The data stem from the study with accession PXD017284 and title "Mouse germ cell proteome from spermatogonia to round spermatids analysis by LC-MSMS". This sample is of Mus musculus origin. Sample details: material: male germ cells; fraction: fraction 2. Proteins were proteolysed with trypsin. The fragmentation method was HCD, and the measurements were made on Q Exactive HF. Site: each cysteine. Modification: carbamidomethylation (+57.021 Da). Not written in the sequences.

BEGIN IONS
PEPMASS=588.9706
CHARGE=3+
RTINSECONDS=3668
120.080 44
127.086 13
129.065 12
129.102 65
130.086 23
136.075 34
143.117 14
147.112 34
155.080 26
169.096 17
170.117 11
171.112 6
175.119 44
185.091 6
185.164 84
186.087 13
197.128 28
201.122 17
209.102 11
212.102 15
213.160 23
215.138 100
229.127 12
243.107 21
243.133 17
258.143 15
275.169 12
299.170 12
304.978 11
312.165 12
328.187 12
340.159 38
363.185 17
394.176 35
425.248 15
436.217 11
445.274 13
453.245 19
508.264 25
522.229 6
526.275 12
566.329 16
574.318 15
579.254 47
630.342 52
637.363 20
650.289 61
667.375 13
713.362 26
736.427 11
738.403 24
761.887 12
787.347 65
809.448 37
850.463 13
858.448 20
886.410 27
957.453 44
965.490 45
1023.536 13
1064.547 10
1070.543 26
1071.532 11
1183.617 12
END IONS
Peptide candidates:
1) ELPGGQLLAVHAGSMER, 99%
Modified residues: none
Molecular formula: C75H125N23O24S
Error: -5.0 ppm
Bond coverage: 11 of 16
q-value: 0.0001
Species: Mus musculus
Measured neutral mass: 1763.890 Da
Peak identities: 215.138 -> a2 | 787.347 -> y7 | 650.289 -> y6 | 579.254 -> y5 | 175.119 -> y1 | 957.453 -> y9 | 340.159 -> internal PGGQ | 394.176 -> y7(2+) | 886.410 -> y8 | 713.362 -> y14(2+) | 1070.543 -> y10 | 508.264 -> y15(3+) | 243.107 -> internal GGQ | 453.245 -> internal PGGQL | 243.133 -> b2 | 566.329 -> internal PGGQLL | 212.102 -> internal PGG | 1183.617 -> y11 | 761.887 -> y15(2+) | 299.170 -> internal GQL | 436.217 -> b5-H2O | 522.229 -> y4